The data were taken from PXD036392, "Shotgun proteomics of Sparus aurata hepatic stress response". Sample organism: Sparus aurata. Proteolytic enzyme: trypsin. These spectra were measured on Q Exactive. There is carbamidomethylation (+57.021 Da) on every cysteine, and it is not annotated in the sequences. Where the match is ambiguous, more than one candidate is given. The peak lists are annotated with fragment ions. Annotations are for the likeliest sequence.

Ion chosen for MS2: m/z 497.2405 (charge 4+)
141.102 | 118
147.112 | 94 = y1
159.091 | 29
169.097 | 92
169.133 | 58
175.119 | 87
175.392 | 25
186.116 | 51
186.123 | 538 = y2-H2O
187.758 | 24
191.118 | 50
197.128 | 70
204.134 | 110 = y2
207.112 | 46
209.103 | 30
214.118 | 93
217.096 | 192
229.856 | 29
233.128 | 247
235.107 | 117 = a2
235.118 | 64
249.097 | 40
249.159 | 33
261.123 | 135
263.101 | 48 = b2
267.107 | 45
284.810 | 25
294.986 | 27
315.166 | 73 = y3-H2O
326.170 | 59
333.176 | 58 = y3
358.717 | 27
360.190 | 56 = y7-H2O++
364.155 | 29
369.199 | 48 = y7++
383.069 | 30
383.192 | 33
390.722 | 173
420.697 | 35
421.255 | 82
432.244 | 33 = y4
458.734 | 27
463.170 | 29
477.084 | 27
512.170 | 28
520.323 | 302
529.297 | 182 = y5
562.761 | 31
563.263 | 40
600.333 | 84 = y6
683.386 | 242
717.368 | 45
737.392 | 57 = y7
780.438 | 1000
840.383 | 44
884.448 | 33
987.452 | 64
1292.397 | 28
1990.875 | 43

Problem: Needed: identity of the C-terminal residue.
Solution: Lysine, symbol K.

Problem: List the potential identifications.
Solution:
1) FDPYEHEALFHAPVEGK, probability 0.99

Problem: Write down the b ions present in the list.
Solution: b2.

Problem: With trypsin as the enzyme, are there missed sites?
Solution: Zero missed sites.

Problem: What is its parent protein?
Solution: GrpE protein homolog (GRPEL1, A0A671XTE9), residues 167 to 183.